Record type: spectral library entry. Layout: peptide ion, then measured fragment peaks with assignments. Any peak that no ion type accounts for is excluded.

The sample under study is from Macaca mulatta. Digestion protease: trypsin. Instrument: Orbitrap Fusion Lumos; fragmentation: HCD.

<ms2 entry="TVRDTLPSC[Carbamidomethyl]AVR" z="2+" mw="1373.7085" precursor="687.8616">
<mz>158.092 173.128 175.119 201.124 257.160 345.224 357.225 472.254 579.291 672.312 678.853 802.418 870.475 903.472 1000.483 1018.501 1030.511 1073.538 1101.531 1102.531 1157.572 1172.604 1200.593</mz>
<intensity>0.08 0.46 1.00 0.24 0.09 0.09 0.27 0.36 0.23 0.19 0.54 0.21 0.13 0.47 0.12 0.81 0.11 0.14 0.30 0.34 0.51 0.30 0.40</intensity>
<assignment>"y1-NH3" "a2" "y1" "b2" "y2-NH3" "y3" "b3" "b4" "y10-NH3++" "y6-NH3" "prec-H2O++" "y7" "b8" "y8" "y9-H2O" "y9" "b9" "a10" "b10" "b10 iso1" "y10-NH3" "a11" "b11"</assignment>
</ms2>
Posterior probability: 99%

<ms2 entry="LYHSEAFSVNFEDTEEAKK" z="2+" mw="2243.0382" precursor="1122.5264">
<mz>200.139 225.098 249.159 275.208 301.130 336.128 346.246 354.142 396.203 414.214 425.179 475.289 483.236 501.247 604.328 612.280 630.289 673.331 683.318 701.326 705.379 820.401 830.381 848.395 917.412 935.429 949.446 975.447 984.453 1016.484 1034.501 1065.981 1096.510 1113.515 1114.023 1148.528 1193.542 1210.556 1295.611 1309.622 1378.630 1379.636 1396.659 1424.652 1526.709 1539.676 1543.726 1614.762 1725.779 1726.792 1743.796 1812.840 1830.836</mz>
<intensity>0.17 0.32 0.11 0.20 0.11 0.07 0.23 0.16 0.23 1.00 0.14 0.22 0.07 0.25 0.09 0.27 0.30 0.12 0.14 0.61 0.43 0.36 0.08 0.41 0.16 0.16 0.18 0.25 0.65 0.25 0.13 0.11 0.25 0.16 0.27 0.18 0.09 0.68 0.11 0.28 0.07 0.08 0.87 0.11 0.07 0.11 0.68 0.59 0.07 0.13 0.31 0.11 0.72</intensity>
<assignment>"internal-AK" "internal-HS" "a2" "y2" "internal-YH" "internal-HSE-H2O" "y3" "internal-HSE" "b3-H2O" "b3" "internal-HSEA" "y4" "b4-H2O" "b4" "y5" "b5-H2O" "b5" "a6" "b6-H2O" "b6" "y6" "y7" "b7-H2O" "b7" "b8-H2O" "b8" "y8" "y17-H2O++" "y17++" "b9-H2O" "b9" "y18++" "y9" "prec-H2O++" "prec-NH3++" "b10" "y10-NH3" "y10" "b11" "y11" "y12-H2O" "y12-NH3" "y12" "b12" "y13-NH3" "b13" "y13" "y14" "y15-H2O" "y15-NH3" "y15" "y16-H2O" "y16"</assignment>
</ms2>
Posterior probability: 99%

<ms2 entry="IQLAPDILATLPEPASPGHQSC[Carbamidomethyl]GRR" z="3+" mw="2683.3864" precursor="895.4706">
<mz>175.119 213.087 214.156 225.124 242.150 284.124 313.188 326.171 355.235 398.278 409.246 426.273 439.256 510.294 655.317 768.364 824.905 875.432 902.429 910.951 967.491 1024.036 1081.547 1121.064 1121.570 1130.076 1165.593 1222.138 1222.638 1292.607 1309.632 1518.691 1535.727</mz>
<intensity>0.06 0.07 0.06 0.14 0.87 0.02 0.11 0.09 0.48 0.03 0.02 0.12 0.04 0.05 0.15 0.22 0.06 0.12 0.03 0.16 0.19 0.20 0.05 0.04 0.08 1.00 0.26 0.40 0.67 0.02 0.07 0.08 0.03</intensity>
<assignment>"y1" "internal-PD" "a2" "b2-NH3" "b2" "internal-APD" "internal-QLA" "internal-PDI" "b3" "a4" "b4-NH3" "b4" "internal-PDIL" "internal-PDILA" "y12++" "y14++" "y15++" "y16++" "y17-NH3++" "y17++" "y18++" "y19++" "y20++" "y21-H2O++" "y21-NH3++" "y21++" "y22++" "y23++" "y23++ iso1" "y12-NH3" "y12" "y14-NH3" "y14"</assignment>
</ms2>
Posterior probability: 99%

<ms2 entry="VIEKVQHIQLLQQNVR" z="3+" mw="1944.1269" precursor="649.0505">
<mz>175.120 185.165 213.161 240.135 242.151 258.146 342.204 365.194 388.233 417.748 474.289 516.292 538.319 594.863 616.033 624.865 627.328 643.384 643.717 644.355 697.430 738.433 757.439 793.968 802.481 834.491 857.995 858.494 867.002 870.524 923.543 947.581 981.555 998.584 1111.669 1248.729</mz>
<intensity>0.13 1.00 0.37 0.11 0.10 0.06 0.07 0.06 0.08 0.20 0.08 0.19 0.14 0.12 0.09 0.10 0.09 0.06 0.13 0.42 0.05 0.16 0.47 0.05 0.29 0.23 0.22 0.25 0.92 0.53 0.18 0.06 0.07 0.72 0.20 0.15</intensity>
<assignment>"y1" "a2" "b2" "internal-EK-H2O" "internal-IQ" "internal-EK" "b3" "internal-VQH" "y3" "b7++" "b8++" "y4" "b9++" "b10++" "y15+++" "y10++" "y5-NH3" "prec-NH3+++" "prec-NH3+++ iso1" "y5" "b6" "y12++" "y6" "y13-NH3++" "y13++" "b7" "y14-H2O++" "y14-NH3++" "y14++" "y7" "y15++" "b8" "y8-NH3" "y8" "y9" "y10"</assignment>
</ms2>
Posterior probability: 99%

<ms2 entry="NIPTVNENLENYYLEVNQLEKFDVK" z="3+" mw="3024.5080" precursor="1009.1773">
<mz>171.113 181.097 199.108 200.140 228.134 229.156 244.092 246.182 361.210 412.220 471.218 508.276 541.259 636.371 751.374 765.407 768.385 878.505 933.472 989.529 1016.009 1103.556 1120.593 1121.044 1219.656 1242.596 1251.110 1300.645 1331.669 1348.706 1391.201 1399.704 1461.794 1624.852 1901.955</mz>
<intensity>0.13 0.16 0.13 1.00 0.14 0.08 0.07 0.23 0.07 0.06 0.05 0.12 0.07 0.11 0.05 0.11 0.08 0.12 0.16 0.05 0.11 0.08 0.27 0.05 0.19 0.05 0.10 0.09 0.07 0.23 0.08 0.25 0.19 0.15 0.07</intensity>
<assignment>"internal-PT-CO" "internal-PT-H2O" "internal-PT" "a2" "b2" "y2-NH3" "internal-NE" "y2" "y3" "internal-PTVN" "internal-NENL" "y4" "internal-PTVNE" "y5" "b7-NH3" "y6" "b7" "y7" "y23+++" "y8-NH3" "y16++" "y9-NH3" "y9" "y18-NH3++" "y10" "y20-NH3++" "y20++" "y21++" "y11-NH3" "y11" "y23-NH3++" "y23++" "y12" "y13" "y15"</assignment>
</ms2>
Posterior probability: 99%

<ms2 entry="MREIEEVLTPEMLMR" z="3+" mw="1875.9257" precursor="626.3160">
<mz>175.120 227.102 388.694 439.215 550.286 679.320 776.380 788.364 877.429 887.429 1000.520 1101.557</mz>
<intensity>0.09 0.10 0.37 0.09 0.20 0.14 1.00 0.55 0.36 0.71 0.25 0.11</intensity>
<assignment>"y1" "internal-PE" "y6++" "y7++" "y4" "y5" "y6" "b6" "y7" "b7" "b8" "b9"</assignment>
</ms2>
Posterior probability: 99%